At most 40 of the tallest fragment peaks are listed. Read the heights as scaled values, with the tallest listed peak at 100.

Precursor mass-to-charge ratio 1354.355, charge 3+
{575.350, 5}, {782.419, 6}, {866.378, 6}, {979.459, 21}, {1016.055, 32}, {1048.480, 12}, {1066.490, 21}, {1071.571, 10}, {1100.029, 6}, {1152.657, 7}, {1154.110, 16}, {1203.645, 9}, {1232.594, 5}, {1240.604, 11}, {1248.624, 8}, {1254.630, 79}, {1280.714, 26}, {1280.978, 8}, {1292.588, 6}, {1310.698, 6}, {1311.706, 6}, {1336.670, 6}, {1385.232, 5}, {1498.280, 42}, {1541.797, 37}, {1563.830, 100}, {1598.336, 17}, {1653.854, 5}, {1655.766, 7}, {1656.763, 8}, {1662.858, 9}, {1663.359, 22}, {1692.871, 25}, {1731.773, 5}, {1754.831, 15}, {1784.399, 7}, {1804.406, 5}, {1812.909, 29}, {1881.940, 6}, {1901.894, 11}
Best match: WLHGNEELSPESYLVFEPLKEPGEGATTYLVTSVLR [very likely]
PTMs: none | Explained intensity: 92% | Bond coverage: 17 of 35 | Residues the ladder does not order: W1-L2, N5-E6, P10-E11, S12-L14, P18-K20, P22-E24, G25-A26, T27-V31, T32-R36
Matched peaks:
ion	m/z
y5	575.350
y15^2	782.419
b7	866.378
b8	979.459
y19^2	1016.055
b9-H2O	1048.480
b9	1066.490
y20-H2O^2	1071.571
y10	1152.657
y21^2	1154.110
y22^2	1203.645
b21-H2O^2	1240.604
y34^3	1254.630
y12	1280.714
b11	1292.588
y25^2	1385.232
y27^2	1498.280
y28^2	1541.797
y15	1563.830
y29^2	1598.336
y30-H2O^2	1653.854
b14	1655.766
b14 iso1	1656.763
y30^2	1662.858
y30^2 iso1	1663.359
y16	1692.871
b15	1754.831
y32^2	1784.399
y33-NH3^2	1804.406
y33^2	1812.909
b16	1901.894

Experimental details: The sample originates from Mus musculus. Urine exosomes isolated by differential ultracentrifugation, DTT-treated, urea-denatured, reduced, alkylated, trypsin digested, C18 cleanup; nano-HPLC coupled to LTQ XL Orbitrap, CID top3, label-free quantitation, triplicate runs. Recorded for this sample: genotype: humanized sickle cell disease (Townes); material: urinary exosomes. Peptides were generated by digestion with trypsin. Which fragmentation method? CID.